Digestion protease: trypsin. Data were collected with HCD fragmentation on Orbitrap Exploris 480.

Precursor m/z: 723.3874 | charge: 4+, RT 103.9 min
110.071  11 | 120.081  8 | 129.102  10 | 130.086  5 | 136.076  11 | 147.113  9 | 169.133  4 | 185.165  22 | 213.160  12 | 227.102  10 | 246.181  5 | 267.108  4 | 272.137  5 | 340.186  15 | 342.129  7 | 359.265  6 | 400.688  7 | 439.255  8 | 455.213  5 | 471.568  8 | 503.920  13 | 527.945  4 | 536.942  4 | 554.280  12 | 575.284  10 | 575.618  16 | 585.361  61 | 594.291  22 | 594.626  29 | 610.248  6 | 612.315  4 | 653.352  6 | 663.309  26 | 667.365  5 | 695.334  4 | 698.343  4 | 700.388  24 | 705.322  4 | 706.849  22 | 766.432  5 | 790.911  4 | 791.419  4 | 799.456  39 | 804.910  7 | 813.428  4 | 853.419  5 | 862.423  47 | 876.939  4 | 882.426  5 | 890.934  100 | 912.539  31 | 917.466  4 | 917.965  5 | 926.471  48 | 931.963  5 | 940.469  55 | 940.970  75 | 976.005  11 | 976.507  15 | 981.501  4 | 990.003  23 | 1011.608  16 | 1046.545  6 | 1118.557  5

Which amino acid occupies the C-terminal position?
Lysine, symbol K.

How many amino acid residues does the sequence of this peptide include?
25 residues long.

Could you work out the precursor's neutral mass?
2889.520 Da; that is (m/z − 1.00728) times 4.

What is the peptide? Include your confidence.
RDYIDHVERVEPVDGVVLVDPELVK [99%]

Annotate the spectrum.
147.113,y1
246.181,y2
359.265,y3
585.361,y5
700.388,y6
799.456,y7
912.539,y8
1011.608,y9
272.137,b2
663.309,b5
400.688,b6^2+
706.849,b11^2+
471.568,b11^3+
503.920,b12^3+
804.910,b13^2+
536.942,b13^3+
862.423,b14^2+
575.284,b14^3+
890.934,b15^2+
594.291,b15^3+
940.469,b16^2+
990.003,b17^2+
1046.545,b18^2+
129.102,y1-H2O
130.086,y1-NH3
698.343,b11-NH3^2+
853.419,b14-H2O^2+
931.963,b16-NH3^2+
185.165,internal VL-CO
213.160,internal VL
227.102,internal EP
340.186,internal PEL
342.129,internal DPE
439.255,internal PELV
455.213,internal DPEL
110.071,imm(H)
136.076,imm(Y)
575.618,b14^3+ isotope
594.626,b15^3+ isotope
940.970,b16^2+ isotope

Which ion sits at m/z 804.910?
The ion b13^2+ gives the peak at m/z 804.910; it corresponds to the first 13 residues (RDYIDHVERVEPV), charge 2+.